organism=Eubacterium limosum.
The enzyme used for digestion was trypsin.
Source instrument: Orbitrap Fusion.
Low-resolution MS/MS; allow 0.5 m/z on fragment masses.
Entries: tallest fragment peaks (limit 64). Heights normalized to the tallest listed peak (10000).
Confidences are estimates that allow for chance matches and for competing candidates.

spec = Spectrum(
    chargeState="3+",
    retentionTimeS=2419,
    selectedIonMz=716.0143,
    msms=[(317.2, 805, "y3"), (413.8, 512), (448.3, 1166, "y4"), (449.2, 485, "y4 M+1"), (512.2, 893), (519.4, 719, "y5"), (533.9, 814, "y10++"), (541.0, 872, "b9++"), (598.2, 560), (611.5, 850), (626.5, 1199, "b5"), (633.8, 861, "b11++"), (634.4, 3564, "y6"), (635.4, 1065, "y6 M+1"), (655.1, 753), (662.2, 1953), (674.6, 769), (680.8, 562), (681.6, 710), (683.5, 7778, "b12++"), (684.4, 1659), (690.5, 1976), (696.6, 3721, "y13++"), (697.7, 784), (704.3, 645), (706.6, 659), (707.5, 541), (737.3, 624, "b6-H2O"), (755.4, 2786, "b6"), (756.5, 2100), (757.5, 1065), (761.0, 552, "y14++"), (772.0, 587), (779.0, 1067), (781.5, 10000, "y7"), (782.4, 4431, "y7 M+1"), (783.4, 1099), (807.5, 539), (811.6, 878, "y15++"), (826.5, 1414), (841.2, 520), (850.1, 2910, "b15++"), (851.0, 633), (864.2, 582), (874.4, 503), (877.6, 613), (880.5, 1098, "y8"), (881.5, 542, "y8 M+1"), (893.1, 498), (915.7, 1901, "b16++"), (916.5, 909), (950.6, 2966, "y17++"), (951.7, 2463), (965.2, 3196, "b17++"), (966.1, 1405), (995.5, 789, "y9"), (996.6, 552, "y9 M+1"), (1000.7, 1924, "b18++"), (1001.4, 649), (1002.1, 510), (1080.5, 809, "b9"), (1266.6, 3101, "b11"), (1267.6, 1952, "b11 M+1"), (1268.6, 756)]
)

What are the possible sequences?
* VFFMTEPVEADVFDAMVAK | high

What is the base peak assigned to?
At m/z 781.5: y7, corresponding to the last 7 residues (FDAMVAK), charge 1+.